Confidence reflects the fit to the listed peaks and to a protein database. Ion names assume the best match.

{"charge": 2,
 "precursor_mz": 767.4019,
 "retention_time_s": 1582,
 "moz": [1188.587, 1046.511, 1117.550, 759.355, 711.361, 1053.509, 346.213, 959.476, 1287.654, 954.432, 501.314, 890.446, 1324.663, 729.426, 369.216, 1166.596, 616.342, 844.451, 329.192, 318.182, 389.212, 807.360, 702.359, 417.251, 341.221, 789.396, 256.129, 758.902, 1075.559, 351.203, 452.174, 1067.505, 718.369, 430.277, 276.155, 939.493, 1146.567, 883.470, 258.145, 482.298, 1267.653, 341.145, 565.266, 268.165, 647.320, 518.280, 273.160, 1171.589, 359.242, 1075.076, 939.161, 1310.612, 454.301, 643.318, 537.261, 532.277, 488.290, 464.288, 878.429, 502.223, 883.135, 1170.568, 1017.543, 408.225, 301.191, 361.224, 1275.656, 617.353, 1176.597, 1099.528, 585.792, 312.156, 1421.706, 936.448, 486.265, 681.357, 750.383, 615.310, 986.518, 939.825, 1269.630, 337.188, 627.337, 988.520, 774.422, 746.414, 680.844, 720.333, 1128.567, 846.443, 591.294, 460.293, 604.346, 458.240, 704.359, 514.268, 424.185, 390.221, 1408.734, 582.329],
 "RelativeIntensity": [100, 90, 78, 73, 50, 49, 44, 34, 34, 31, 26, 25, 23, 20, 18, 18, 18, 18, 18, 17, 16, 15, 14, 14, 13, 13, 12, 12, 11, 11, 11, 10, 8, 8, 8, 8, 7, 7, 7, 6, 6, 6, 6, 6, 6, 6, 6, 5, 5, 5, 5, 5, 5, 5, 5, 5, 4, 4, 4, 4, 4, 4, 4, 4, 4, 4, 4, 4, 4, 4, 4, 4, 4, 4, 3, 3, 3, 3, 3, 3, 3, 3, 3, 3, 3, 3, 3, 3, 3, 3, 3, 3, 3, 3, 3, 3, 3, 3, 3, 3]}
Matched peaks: 1188.59 = y12 | 1046.51 = y10 | 1117.55 = y11 | 346.21 = b3 | 959.48 = y9 | 1287.65 = y13 | 501.31 = y5 | 729.43 = y7 | 616.34 = y6 | 844.45 = y8 | 318.18 = int. FVA | 417.25 = b4 | 430.28 = y4 | 359.24 = y3 | 488.29 = b5 | 1170.57 = y12-H2O | 585.79 = y12-H2O++ | 460.29 = a5
Call: VFVAASDDLDAALAR (almost certain)
PTMs: none
Monoisotopic mass: 1532.7835 Da
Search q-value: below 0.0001
Neutral mass: 1532.789 Da

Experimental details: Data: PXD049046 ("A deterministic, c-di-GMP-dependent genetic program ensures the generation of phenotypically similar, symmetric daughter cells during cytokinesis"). Origin (species): Myxococcus xanthus. Digestion: trypsin. The peptide ions were fragmented by HCD; the mass spectrometer was Orbitrap Exploris 480.